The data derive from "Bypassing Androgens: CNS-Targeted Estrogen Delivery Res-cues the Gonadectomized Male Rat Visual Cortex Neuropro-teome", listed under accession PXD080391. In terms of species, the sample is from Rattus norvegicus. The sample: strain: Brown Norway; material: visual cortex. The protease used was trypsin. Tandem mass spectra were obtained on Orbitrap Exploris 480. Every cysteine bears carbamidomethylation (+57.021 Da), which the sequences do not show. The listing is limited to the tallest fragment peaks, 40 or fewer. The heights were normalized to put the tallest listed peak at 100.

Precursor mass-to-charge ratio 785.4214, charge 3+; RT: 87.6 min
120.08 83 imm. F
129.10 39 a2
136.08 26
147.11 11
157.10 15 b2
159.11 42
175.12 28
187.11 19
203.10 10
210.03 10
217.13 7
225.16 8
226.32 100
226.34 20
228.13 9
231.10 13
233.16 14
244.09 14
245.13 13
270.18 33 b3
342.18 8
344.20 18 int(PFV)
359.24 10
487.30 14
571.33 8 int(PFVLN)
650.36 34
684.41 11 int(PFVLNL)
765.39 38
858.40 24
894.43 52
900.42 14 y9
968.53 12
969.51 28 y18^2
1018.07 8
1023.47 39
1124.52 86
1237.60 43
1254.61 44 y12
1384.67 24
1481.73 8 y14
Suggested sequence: GVLFPFVLNLPEKPDRGEQGAA 90%
Formula: C108H168N28O31
Explained intensity: 29%
Bond coverage: 6 of 21
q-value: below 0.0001
Protein match: Kelch repeat and BTB domain containing 11 (Kbtbd11, D4A5J1)
Residues: 612-633
Order taken from the database: G1-V2, P5-L8, N9-L10, P11-K13, P14-A22
Probable co-eluting peptide: SVNESLNNLFITEEDYQALR [z=3] - 175.12 = y1 | 187.11 = b2 | 359.24 = y3 | 487.30 = y4 | 650.36 = y5 | 765.39 = y6 | 858.40 = b8 | 894.43 = y7 | 1023.47 = y8 | 1124.52 = y9 | 1237.60 = y10 | 1384.67 = y11